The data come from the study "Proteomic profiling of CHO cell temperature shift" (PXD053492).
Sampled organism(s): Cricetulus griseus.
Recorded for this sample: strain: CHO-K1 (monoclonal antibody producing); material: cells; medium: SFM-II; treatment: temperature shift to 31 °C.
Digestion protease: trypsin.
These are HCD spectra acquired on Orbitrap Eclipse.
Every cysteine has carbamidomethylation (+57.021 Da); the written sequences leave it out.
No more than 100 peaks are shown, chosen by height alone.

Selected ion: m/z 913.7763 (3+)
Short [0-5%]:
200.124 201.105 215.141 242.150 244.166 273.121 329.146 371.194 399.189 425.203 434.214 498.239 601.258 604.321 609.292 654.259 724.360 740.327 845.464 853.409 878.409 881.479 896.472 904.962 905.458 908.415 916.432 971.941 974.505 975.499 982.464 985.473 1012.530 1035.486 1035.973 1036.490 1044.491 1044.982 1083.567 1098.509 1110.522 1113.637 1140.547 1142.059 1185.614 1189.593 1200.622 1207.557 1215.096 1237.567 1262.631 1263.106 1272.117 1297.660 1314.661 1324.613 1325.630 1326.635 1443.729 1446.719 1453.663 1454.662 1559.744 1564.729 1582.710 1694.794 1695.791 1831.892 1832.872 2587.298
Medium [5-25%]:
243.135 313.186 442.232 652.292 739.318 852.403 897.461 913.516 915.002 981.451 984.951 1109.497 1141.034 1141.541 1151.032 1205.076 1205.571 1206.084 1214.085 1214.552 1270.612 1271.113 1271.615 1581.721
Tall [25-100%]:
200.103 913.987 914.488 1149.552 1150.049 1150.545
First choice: AQLEPLQQHLQESQQEISSMQMR - 99%
Calculated mass: 2738.3116 Da; Precursor mass error: -1.7 ppm; Intensity explained: 50%; Cleavages seen: 16 of 22; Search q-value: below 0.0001; Organism: Cricetulus griseus; Order not shown by the fragments: A1-Q2, P5-L6, S19-M20, Q21-R23
Peak assignments: 200.103 (b2), 201.105 (b2 isotope), 215.141 (int(LE-CO)), 242.150 (int(QL)), 243.135 (int(LE)), 313.186 (b3), 371.194 (int(QLE)), 425.203 (b4-NH3), 434.214 (y3), 442.232 (b4), 604.321 (int(PLQQH)), 652.292 (y5), 739.318 (y6), 740.327 (y6 isotope), 852.403 (y7), 853.409 (y7 isotope), 916.432 (y15^2), 971.941 (y16-NH3^2), 981.451 (y8), 1035.486 (y17-H2O^2), 1035.973 (y17-NH3^2), 1044.491 (y17^2), 1109.497 (y9), 1140.547 (y19-H2O^2), 1141.034 (y19-NH3^2), 1141.541 (y19-NH3^2 isotope), 1149.552 (y19^2), 1150.049 (y19^2 isotope), 1150.545 (y19^2 2nd isotope), 1205.076 (y20-H2O^2), 1205.571 (y20-H2O^2 isotope), 1214.085 (y20^2), 1237.567 (y10), 1270.612 (y21^2), 1271.113 (y21^2 isotope), 1271.615 (y21^2 2nd isotope), 1272.117 (y21^2 3rd isotope), 1324.613 (y11), 1453.663 (y12), 1454.662 (y12 isotope), 1581.721 (y13), 1694.794 (y14), 1695.791 (y14 isotope)